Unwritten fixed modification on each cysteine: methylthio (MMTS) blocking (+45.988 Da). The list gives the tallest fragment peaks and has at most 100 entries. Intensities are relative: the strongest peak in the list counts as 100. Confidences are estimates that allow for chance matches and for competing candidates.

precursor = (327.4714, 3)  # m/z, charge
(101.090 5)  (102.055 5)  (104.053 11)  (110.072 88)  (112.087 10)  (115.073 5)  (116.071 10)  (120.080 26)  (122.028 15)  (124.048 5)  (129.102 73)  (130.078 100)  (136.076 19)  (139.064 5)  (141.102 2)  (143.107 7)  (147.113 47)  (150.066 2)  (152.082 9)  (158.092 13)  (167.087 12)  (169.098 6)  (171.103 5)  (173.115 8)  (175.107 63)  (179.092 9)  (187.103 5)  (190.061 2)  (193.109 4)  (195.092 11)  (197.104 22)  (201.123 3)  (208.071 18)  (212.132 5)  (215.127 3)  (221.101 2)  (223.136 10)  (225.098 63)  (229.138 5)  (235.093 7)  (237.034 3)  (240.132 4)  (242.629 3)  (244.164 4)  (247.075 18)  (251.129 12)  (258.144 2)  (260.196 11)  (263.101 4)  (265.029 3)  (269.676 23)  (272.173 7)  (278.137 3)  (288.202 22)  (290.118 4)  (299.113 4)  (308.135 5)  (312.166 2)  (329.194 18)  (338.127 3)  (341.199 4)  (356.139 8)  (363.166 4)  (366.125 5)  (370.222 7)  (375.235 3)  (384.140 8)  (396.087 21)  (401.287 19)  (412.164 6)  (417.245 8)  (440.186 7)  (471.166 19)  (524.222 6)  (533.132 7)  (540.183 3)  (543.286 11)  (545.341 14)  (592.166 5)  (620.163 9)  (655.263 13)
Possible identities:
* TSHMDCIK (0.98)
Modified residues: only the fixed ones
Elemental formula: C38H65N11O13S3
Backbone bonds with an ion: 5 of 7
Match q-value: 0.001
Neutral mass: 979.392 Da
Order taken from the database: S2-H3, D5-C6
Matched peaks:
104.053  immonium M
110.072  immonium H
129.102  y1-H2O
147.113  y1
260.196  y2
308.135  b3-H2O
440.186  y7++
524.222  y4
655.263  y5

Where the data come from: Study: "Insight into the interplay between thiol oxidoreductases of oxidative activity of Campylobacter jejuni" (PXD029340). Sample from Campylobacter jejuni subsp. jejuni 81116. The sample: strain: 81116; genome: CP000814; material: cells; extract: periplasmic proteins (osmotic shock, TCA precipitation); medium: BHI with 5% fetal bovine serum; time: 16-18 h; setting: microaerobic, 37 °C. The peptides result from digestion with trypsin. Spectra were acquired on Q Exactive.